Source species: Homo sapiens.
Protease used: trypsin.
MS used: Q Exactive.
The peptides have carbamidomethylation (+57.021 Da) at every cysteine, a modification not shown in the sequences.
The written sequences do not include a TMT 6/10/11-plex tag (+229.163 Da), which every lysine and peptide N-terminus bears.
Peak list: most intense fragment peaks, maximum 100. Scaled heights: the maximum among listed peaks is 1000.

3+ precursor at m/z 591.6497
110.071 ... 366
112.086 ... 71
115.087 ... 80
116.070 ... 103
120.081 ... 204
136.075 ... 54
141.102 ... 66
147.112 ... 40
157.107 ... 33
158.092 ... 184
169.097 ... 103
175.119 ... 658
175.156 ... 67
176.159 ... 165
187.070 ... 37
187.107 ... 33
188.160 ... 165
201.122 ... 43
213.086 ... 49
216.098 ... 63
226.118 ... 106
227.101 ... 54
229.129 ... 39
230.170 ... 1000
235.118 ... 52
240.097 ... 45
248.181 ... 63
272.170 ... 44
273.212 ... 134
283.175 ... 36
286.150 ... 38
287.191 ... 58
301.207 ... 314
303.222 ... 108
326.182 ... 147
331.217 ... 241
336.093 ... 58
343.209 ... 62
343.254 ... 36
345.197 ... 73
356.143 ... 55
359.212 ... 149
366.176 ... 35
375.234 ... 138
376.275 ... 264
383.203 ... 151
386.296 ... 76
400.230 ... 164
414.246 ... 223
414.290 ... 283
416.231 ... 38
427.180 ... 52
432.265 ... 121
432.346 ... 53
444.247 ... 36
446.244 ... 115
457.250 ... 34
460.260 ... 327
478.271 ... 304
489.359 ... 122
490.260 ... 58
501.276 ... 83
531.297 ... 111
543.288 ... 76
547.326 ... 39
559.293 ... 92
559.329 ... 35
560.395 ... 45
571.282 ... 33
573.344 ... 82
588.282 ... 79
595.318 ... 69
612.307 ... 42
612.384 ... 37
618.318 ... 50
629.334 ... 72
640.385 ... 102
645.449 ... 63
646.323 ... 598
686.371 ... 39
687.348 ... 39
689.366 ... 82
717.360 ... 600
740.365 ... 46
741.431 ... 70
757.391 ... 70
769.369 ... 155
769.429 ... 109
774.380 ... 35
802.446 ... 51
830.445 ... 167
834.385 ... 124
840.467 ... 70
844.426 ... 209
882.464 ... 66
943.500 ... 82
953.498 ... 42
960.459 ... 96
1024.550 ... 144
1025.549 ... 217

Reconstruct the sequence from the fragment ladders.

Charge 3+ and m/z 591.6497 put the neutral mass of the precursor at 1771.927 Da.

y series, C-terminal end first, starting from the mass of water plus a proton (19.018):
y1 175.119: +156.101 = R
y3 400.230: +225.111 = perhaps P + Q (order unknown)
y4 501.276: +101.046 = T
y5 629.334: +128.058 = Q
y6 757.391: +128.057 = Q
y7 844.426: +87.035 = S
y8 943.500: +99.074 = V
Whole peptide (MH+) minus the last y ion: 829.43 = residues left unassigned

b-ion series, N-terminus onward, starting at 1.007 (a proton):
b1 359.212: +358.205 = E with the terminal +229.16
b2 460.260: +101.048 = T
b3 531.297: +71.037 = A
b4 646.323: +115.026 = a mass that would fit D
b5 717.360: +71.037 = A
b6 830.445: +113.085 = L/I

Partial sequence: ETA<gap 115.026>ALVSQQT<gap 225.111>R. I and L are not distinguished.

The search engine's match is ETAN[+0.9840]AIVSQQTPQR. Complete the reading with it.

115.026 Da is N[+0.9840], whose residues add up to 115.027.
225.111 Da is PQ, whose residues add up to 225.111.
Whole peptide: calculated 1771.927 Da, measured 1771.927.

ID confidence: almost certain, 99%
Peak assignments: [(230.17, "tag ion"), (175.12, "y1"), (717.36, "b5"), (646.32, "b4"), (460.26, "b2"), (331.22, "a1"), (844.43, "y7"), (158.09, "y1-NH3"), (830.45, "b6"), (400.23, "y3"), (383.20, "y3-NH3"), (359.21, "b1"), (432.27, "a2"), (531.30, "b3"), (501.28, "y4"), (943.50, "y8"), (689.37, "a5"), (629.33, "y5"), (112.09, "immonium R-NH3"), (757.39, "y6"), (802.45, "a6"), (740.37, "y6-NH3"), (612.31, "y5-NH3"), (286.15, "y2-NH3"), (157.11, "y1-H2O")]